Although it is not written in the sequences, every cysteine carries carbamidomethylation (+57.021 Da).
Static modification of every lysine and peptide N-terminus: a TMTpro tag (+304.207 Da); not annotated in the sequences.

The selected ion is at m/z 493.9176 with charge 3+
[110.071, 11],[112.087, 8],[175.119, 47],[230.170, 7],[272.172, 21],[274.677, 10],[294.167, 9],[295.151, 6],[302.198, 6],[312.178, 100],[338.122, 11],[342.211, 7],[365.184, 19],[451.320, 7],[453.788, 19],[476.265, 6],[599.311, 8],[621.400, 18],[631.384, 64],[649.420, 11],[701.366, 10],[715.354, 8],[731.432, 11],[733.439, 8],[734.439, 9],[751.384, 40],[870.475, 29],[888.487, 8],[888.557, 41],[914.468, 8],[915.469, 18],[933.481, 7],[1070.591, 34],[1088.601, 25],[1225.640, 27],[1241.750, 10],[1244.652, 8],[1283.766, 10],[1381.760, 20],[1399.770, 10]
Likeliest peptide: SRT[Phospho]PVQDHR - 0.98
Calculated monoisotopic mass: 1478.7316 Da
Share of listed intensity explained: 50%
Species: Mus musculus
Residues whose order the peaks leave open: S1-R2, P4-D7
Annotated peaks: imm(H) (110.07) | imm(R-17) (112.09) | y1 (175.12) | b2(2+) (274.68) | y2-18 (294.17) | y2-17 (295.15) | y2 (312.18) | internal RT[Phospho] (338.12) | b3(2+) (365.18) | b3-98 (631.38) | a3 (701.37) | y6 (751.38) | b7-98 (1070.59)

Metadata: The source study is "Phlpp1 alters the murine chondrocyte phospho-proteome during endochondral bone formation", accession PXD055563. In terms of species, the sample is from Mus musculus. Recorded for this sample: material: chondrocytes; extract: phosphopeptide enriched (Fe-NTA); fraction: 09. The peptides result from digestion with trypsin. Spectra from Orbitrap Fusion Lumos.